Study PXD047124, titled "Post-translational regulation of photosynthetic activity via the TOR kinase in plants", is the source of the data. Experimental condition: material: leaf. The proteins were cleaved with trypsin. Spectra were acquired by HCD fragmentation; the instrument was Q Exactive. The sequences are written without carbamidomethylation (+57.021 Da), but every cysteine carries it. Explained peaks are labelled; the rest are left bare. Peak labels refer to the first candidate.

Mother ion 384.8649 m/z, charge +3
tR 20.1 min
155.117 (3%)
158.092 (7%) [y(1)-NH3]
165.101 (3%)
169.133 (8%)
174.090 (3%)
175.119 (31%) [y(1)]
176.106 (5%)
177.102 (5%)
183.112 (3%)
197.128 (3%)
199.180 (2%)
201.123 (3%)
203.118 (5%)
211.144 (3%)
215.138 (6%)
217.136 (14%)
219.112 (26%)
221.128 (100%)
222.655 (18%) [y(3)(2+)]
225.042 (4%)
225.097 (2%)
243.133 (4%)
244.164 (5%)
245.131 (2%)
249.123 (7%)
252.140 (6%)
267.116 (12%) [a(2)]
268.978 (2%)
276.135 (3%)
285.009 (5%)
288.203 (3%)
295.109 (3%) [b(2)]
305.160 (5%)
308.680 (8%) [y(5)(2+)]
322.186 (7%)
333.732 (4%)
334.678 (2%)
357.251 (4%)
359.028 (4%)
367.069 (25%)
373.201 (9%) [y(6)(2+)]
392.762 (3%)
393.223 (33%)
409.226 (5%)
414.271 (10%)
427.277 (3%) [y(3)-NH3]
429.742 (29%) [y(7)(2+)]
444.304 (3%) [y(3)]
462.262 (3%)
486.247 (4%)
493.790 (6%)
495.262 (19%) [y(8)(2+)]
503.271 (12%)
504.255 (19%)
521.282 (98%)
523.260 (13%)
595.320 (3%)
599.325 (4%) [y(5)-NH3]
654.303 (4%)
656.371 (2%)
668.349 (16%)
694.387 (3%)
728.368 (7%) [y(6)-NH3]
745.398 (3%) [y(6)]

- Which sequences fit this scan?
  YMIEGDLRR
Match probability: 0.99